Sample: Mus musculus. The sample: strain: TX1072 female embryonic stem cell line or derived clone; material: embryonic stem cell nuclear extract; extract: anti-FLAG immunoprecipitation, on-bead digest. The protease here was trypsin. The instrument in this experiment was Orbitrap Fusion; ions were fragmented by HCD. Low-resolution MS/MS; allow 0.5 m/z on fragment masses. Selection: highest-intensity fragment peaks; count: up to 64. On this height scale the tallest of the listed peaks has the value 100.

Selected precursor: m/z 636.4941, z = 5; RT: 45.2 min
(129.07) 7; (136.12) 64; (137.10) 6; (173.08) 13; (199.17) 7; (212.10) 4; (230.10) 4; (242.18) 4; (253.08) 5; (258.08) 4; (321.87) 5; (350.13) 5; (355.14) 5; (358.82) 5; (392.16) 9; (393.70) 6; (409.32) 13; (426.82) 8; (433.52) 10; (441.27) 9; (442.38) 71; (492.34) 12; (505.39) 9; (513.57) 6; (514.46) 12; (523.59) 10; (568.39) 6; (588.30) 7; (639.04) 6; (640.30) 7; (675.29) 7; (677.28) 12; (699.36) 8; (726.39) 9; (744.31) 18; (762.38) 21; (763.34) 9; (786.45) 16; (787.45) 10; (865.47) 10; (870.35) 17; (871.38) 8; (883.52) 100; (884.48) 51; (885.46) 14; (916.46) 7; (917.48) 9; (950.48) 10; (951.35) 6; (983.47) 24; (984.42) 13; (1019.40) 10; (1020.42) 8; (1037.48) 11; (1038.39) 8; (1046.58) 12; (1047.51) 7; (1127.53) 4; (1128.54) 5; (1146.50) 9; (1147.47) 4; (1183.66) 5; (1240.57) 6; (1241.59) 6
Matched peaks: 129.07: y1-H2O+, 136.12: Imm-Y, 321.87: y6++, 392.16: y4+, 393.70: y8++, 441.27: b4+, 442.38: y9++, 505.39: y5+, 588.30: b5+, 675.29: b6+, 699.36: y7+, 744.31: b7-H2O+, 762.38: b7+, 763.34: b7+ iso1, 786.45: y8+, 787.45: y8+ iso1, 865.47: y9-H2O+, 883.52: y9+, 884.48: y9+ iso1, 950.48: b9+, 951.35: b9+ iso1, 1019.40: b10-H2O+, 1037.48: b10+, 1038.39: b10+ iso1, 1046.58: y10+, 1047.51: y10+ iso1, 1240.57: b23++
Putative peptide: TSDHFSSMGSIDSLDHSSQLYPSGHLSSAK (99%)
Chemical formula: C134H204N38O50S; Calculated mass: 3177.4309 Da; Precursor error: +1.0 ppm; Explained intensity: 62%; Cleavages seen: 13 of 29; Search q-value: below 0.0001; Residues whose order the peaks leave open: T1-H4, M8-G9, I11-L20, S27-K30